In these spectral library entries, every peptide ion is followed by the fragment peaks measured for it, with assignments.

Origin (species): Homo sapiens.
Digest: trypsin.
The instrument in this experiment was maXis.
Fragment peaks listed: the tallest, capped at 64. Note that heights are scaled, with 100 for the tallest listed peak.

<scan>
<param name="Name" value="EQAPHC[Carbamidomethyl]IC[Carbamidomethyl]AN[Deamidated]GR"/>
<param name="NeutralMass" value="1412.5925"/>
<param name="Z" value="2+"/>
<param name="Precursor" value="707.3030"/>
<mz_values>1417.708 1413.601 1395.590 1308.557 1295.543 1267.520 1182.462 1158.506 1156.498 1087.469 1085.461 1068.446 988.412 971.400 855.332 851.353 836.371 709.859 705.287 699.300 693.324 691.316 689.790 642.790 640.603 578.845 578.752 578.238 563.264 545.245 543.737 537.784 534.230 418.204 329.154 240.101</mz_values>
<intensity_values>6 100 71 1 2 4 4 1 6 2 61 1 11 1 2 8 2 1 1 3 1 4 3 1 1 1 7 6 1 3 2 1 3 3 1 1</intensity_values>
<ann>"" "precursor" "" "" "" "y11-NH3" "b10" "" "y10" "" "y9" "y9-NH3" "y8" "y8-NH3" "" "y7" "b7" "" "b6-H2O" "" "" "y6" "" "y11²⁺" "" "" "y10²⁺" "y5" "b5" "b5-H2O" "" "" "b9²⁺" "y4" "y3-H2O" "b2-H2O"</ann>
</scan>
Est. probability: 0.95